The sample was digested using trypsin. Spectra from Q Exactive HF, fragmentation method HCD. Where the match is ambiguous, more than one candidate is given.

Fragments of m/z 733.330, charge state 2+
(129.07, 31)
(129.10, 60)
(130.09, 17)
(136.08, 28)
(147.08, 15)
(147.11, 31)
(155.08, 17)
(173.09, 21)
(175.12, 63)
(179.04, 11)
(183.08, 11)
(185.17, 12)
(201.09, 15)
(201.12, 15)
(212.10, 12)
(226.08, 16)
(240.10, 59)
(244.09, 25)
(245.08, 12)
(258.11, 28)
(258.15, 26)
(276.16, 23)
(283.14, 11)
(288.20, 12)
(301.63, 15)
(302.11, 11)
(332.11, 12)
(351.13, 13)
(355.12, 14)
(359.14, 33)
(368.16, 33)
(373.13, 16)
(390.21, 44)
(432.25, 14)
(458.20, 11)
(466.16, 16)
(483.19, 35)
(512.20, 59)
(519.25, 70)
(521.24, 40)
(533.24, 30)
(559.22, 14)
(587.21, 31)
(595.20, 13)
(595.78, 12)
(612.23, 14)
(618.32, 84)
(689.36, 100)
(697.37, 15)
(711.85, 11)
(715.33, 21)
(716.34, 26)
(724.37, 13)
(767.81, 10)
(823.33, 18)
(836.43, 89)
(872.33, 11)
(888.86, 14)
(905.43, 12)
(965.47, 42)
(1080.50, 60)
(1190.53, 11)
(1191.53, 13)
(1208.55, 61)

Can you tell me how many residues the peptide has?
It contains 12 residues.

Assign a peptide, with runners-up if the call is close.
EQQDEFAVESQR [secure, 99%]

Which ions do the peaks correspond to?
y1 175.12
y3 390.21
y4 519.25
y5 618.32
y6 689.36
y7 836.43
y8 965.47
y9 1080.50
y10 1208.55
b2 258.11
y10-H2O 1190.53
y10-NH3 1191.53
y10-H2O^2 595.78
b2-H2O 240.10
b3-H2O 368.16
b4-H2O 483.19
b5-H2O 612.23
int QD 244.09
int DE 245.08
int QDE-H2O 355.12
int QDE 373.13

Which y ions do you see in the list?
y1, y3, y4, y5, y6, y7, y8, y9 and y10.

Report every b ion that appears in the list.
b2.

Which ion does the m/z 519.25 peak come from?
The signal at m/z 519.25 is annotated y4: the last 4 residues (ESQR), charge 1+.

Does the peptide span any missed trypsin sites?
The peptide contains none.